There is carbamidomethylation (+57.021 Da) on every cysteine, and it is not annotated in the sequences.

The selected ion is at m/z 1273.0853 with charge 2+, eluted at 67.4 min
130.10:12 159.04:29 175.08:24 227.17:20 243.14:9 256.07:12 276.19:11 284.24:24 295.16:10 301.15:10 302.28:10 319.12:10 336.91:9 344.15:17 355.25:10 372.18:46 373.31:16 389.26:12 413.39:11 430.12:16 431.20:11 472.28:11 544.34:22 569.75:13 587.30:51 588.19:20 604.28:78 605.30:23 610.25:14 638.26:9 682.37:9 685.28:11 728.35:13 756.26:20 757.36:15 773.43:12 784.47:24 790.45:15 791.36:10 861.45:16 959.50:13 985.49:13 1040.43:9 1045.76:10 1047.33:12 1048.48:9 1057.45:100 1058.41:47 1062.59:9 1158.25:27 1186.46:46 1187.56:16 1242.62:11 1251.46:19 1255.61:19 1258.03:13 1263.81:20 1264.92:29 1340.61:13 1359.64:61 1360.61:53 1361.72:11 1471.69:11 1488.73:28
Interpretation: GASRPWEGTDEPGSAWAWPGFQR, high
PTMs: none; Elemental formula: C115H157N33O34; Calculated mass: 2544.1571 Da; Precursor mass error: -0.4 ppm; Matched intensity: 60%; Bonds covered: 9 of 22; Observed mass: 2544.156 Da
Annotation:
130.10 12 ?
159.04 29 imm(W)
175.08 24 y1
227.17 20 ?
243.14 9 ?
256.07 12 ?
276.19 11 ?
284.24 24 ?
295.16 10 ?
301.15 10 ?
302.28 10 ?
319.12 10 ?
336.91 9 ?
344.15 17 a4
355.25 10 b4-NH3
372.18 46 b4
373.31 16 b4 isotope
389.26 12 ?
413.39 11 ?
430.12 16 ?
431.20 11 ?
472.28 11 ?
544.34 22 ?
569.75 13 ?
587.30 51 y5-NH3
588.19 20 y5-NH3 isotope
604.28 78 y5
605.30 23 y5 isotope
610.25 14 ?
638.26 9 b6-NH3
682.37 9 ?
685.28 11 ?
728.35 13 ?
756.26 20 a7
757.36 15 ?
773.43 12 y6-NH3
784.47 24 b7
790.45 15 y6
791.36 10 y6 isotope
861.45 16 y7
959.50 13 ?
985.49 13 ?
1040.43 9 b10-NH3
1045.76 10 ?
1047.33 12 ?
1048.48 9 ?
1057.45 100 b10
1058.41 47 b10 isotope
1062.59 9 ?
1158.25 27 ?
1186.46 46 b11
1187.56 16 ?
1242.62 11 ?
1251.46 19 ?
1255.61 19 ?
1258.03 13 ?
1263.81 20 ?
1264.92 29 ?
1340.61 13 b13
1359.64 61 y12
1360.61 53 y12 isotope
1361.72 11 ?
1471.69 11 y13-NH3
1488.73 28 y13

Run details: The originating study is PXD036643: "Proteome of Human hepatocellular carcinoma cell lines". Taxonomy: Homo sapiens. Conditions of this sample: run type: fraction series; strain: HCCLM3; material: cultured cells; health: hepatocellular carcinoma; medium: DMEM with 10% fetal bovine serum; extract: whole-cell lysate tryptic peptides, high-pH reversed-phase fractionated; fraction: 6. Protein digestion was performed with trypsin. Peptides were fragmented with HCD and the spectra were recorded on Q Exactive HF. Fragment tolerance: 0.5 m/z.